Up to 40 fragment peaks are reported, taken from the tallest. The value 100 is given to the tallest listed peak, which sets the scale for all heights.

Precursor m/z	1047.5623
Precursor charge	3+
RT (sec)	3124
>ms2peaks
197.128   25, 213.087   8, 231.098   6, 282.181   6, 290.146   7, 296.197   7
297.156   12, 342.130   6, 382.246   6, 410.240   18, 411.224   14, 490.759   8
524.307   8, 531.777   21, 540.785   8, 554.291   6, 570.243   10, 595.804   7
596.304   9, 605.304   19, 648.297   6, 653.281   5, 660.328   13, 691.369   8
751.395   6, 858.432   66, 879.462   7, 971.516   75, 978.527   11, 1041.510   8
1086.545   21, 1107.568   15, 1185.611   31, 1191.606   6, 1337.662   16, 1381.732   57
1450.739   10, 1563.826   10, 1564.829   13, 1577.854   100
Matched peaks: 290.146 [y2]; 648.297 [y6]; 858.432 [y8]; 971.516 [y9]; 1086.545 [y10]; 1185.611 [y11]; 1381.732 [y13]; 691.369 [y13^2]; 1577.854 [y15]; 297.156 [b4]; 410.240 [b5]; 879.462 [b9]; 978.527 [b10]; 1107.568 [b11]; 554.291 [b11^2]; 1337.662 [b13]; 1450.739 [b14]; 1563.826 [b15]; 595.804 [b12-H2O^2]; 596.304 [b12-NH3^2]; 660.328 [b13-H2O^2]; 382.246 [a5]; 197.128 [internal PV]; 213.087 [internal ET-H2O]; 231.098 [internal ET]; 282.181 [internal PAI]; 296.197 [internal VPV]; 342.130 [internal PED]; 411.224 [internal PVVD]; 524.307 [internal PVVDL]; 570.243 [internal PEDVE]; 1564.829 [b15 iso1]
Possible sequences:
#1 GAPAIKPEDVETELIPVPVVDLPLGATEDR - 0.99
PTMs: none | Monoisotopic mass: 3139.6653 Da | From protein: Magnesium-chelatase 38 kDa subunit (bchI, Q93SW1) | Location: 124-153 | Organism: Chlorobaculum tepidum | Precursor neutral mass: 3139.665 Da | Order not shown by the fragments: G1-A4, K6-D9, T12-E13, P16-V17, P18-V19, P23-L24, G25-E28, D29-R30

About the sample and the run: The origin of the sample is Chlorobaculum tepidum TLS. The sample: material: extracellular sulfur globules; time: 40 hours post incubation. Protease: trypsin. Note that fragmentation was by HCD.